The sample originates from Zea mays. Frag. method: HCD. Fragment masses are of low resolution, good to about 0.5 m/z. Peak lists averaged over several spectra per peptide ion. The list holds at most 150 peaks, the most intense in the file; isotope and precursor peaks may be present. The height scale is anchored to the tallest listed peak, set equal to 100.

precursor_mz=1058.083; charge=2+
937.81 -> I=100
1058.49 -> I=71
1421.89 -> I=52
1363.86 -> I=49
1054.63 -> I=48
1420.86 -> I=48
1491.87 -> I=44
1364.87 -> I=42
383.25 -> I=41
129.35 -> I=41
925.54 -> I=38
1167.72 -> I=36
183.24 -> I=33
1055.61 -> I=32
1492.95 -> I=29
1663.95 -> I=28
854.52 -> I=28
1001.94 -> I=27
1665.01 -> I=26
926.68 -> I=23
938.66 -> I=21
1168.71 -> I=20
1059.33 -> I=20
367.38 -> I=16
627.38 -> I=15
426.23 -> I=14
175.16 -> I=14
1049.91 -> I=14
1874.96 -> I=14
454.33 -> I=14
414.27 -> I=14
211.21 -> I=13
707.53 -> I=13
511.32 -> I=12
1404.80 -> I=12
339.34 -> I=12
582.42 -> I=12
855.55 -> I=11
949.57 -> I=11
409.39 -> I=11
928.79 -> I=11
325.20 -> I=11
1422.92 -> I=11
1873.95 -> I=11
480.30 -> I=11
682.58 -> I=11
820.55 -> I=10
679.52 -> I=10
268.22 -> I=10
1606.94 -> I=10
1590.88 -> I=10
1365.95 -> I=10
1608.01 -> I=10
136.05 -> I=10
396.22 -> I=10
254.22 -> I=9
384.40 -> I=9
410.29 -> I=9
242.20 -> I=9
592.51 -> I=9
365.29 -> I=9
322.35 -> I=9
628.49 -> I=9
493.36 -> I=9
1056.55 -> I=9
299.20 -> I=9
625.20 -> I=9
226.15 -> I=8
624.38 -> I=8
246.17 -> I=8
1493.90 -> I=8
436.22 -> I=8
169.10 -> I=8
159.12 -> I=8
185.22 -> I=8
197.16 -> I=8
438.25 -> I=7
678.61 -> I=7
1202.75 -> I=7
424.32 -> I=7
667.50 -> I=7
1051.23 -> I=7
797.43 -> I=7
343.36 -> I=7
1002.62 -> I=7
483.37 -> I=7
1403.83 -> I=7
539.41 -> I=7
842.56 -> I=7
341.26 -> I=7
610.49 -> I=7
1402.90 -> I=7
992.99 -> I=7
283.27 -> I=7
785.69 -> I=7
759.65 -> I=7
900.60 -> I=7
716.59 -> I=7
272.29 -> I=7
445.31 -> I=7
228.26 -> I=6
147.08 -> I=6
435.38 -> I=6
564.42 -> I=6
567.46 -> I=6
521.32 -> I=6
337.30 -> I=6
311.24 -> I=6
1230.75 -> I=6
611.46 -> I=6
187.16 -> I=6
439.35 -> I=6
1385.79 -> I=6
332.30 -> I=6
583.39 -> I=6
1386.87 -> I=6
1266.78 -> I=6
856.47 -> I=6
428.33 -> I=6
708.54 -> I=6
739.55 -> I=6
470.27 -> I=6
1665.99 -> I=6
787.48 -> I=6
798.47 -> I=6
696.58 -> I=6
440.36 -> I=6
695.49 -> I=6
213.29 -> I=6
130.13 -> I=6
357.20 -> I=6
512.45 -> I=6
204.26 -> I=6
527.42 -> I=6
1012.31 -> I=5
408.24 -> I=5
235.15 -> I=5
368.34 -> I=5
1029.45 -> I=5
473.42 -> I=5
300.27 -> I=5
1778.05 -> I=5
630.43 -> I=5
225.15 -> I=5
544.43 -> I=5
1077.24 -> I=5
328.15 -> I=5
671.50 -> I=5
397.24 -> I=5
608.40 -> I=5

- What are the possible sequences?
  1) LKPIGDAGPVIEAGGIFAYAR, near certain, 99%

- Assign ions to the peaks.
  937.81 [y19^2], 1421.89 [y14 13C], 1363.86 [y13], 1054.63 [y10], 1420.86 [y14], 1491.87 [y15], 1364.87 [y13 13C], 925.54 [y9], 1167.72 [y11], 1055.61 [y10 13C], 1492.95 [y15 13C], 1663.95 [y17], 854.52 [y8], 1665.01 [y17 13C], 926.68 [y9 13C], 1168.71 [y11 13C], 627.38 [y5], 175.16 [y1], 1874.96 [y19 13C], 339.34 [b3], 855.55 [y8 13C], 409.39 [y3], 1873.95 [y19], 480.30 [y4], 682.58 [y13^2], 1606.94 [y16], 1608.01 [y16 13C], 136.05 [Y immonium], 242.20 [b2], 322.35 [b3-17], 624.38 [b6], 246.17 [y2], 678.61 [b7-17], 424.32 [a4], 667.50 [a7], 797.43 [y7], 1403.83 [y14-17], 1402.90 [y14-18], 228.26 [y2-18], 435.38 [b4-17], 311.24 [a3], 1266.78 [y12], 695.49 [b7], 225.15 [b2-17]